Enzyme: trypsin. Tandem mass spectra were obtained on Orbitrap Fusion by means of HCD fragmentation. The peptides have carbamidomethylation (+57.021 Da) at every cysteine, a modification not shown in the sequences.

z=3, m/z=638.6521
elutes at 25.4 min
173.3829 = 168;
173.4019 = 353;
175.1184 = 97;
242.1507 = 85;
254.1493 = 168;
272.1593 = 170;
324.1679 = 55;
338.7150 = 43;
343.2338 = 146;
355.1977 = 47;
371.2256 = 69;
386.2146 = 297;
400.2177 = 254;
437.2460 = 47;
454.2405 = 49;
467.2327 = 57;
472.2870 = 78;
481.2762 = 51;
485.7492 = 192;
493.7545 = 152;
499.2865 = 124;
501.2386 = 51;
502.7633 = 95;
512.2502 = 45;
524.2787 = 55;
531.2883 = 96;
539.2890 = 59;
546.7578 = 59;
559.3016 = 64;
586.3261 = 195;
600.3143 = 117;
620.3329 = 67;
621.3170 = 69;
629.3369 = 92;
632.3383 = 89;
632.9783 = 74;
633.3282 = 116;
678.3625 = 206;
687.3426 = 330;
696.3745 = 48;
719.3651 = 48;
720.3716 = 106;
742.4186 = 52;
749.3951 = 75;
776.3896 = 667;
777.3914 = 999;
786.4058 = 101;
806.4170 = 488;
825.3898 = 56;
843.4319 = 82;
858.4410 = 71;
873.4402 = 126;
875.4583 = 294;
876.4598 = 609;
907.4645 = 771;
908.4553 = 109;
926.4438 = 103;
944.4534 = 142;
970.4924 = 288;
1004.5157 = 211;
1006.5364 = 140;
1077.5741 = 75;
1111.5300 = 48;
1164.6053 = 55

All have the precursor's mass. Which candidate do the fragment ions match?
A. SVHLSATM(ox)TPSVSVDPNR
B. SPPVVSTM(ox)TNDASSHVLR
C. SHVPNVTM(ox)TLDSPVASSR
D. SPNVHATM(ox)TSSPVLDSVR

Answer: A
b and y ions that find a matching peak: 14 for A, 1 for B, 2 for C and 1 for D.

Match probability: 99%
Peak labels: [(175.1184, "y1 +R"), (386.2146, "y3 +PN"), (501.2386, "y4 +D"), (600.3143, "y5 +V"), (687.3426, "y6 +S"), (786.4058, "y7 +V"), (873.4402, "y8 +S"), (970.4924, "y9 +P"), (485.7492, "y9 2+"), (324.1679, "b3 +SVH"), (437.2460, "b4 +L"), (524.2787, "b5 +S"), (696.3745, "b7 +AT"), (944.4534, "b9 +M(ox)T"), (678.3625, "b7-H2O"), (825.3898, "b8-H2O"), (926.4438, "b9-H2O"), (512.2502, "b10-H2O 2+"), (632.9783, "p-NH3 3+"), (254.1493, "internal LSA-H2O"), (272.1593, "internal LSA")]